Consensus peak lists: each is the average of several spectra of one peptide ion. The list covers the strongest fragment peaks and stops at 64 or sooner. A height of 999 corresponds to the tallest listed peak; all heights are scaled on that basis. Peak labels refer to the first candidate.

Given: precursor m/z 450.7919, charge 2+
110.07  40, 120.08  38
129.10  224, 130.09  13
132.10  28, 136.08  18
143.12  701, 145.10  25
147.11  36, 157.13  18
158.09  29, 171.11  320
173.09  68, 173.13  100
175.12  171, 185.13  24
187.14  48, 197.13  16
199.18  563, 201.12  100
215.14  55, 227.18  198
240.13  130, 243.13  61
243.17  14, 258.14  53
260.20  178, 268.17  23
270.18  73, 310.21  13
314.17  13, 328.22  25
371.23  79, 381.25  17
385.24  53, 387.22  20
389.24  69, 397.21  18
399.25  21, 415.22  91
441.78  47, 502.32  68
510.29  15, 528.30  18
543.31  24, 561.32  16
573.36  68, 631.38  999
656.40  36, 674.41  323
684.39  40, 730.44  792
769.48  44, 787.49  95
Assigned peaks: y1 at 132.10 | y2 at 260.20 | y3 at 389.24 | y4 at 502.32 | y5 at 573.36 | y6 at 674.41 | y7 at 787.49 | b2 at 227.18 | b3 at 328.22 | b7 at 769.48 | b7(2+) at 385.24 | y2-17 at 243.17 | y3-18 at 371.23 | y6-18 at 656.40 | b3-18 at 310.21 | b4-18 at 381.25 | a2 at 199.18 | parent-18(2+) at 441.78 | int(ALE) at 314.17 | int(TALE) at 415.22
Candidate: ILTALEKI, probability 99%
Modifications: none
Monoisotopic mass: 899.5692 Da
Explained intensity: 32%
Bond coverage: 7 of 7

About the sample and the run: Species: Escherichia coli. Which fragmentation method? HCD.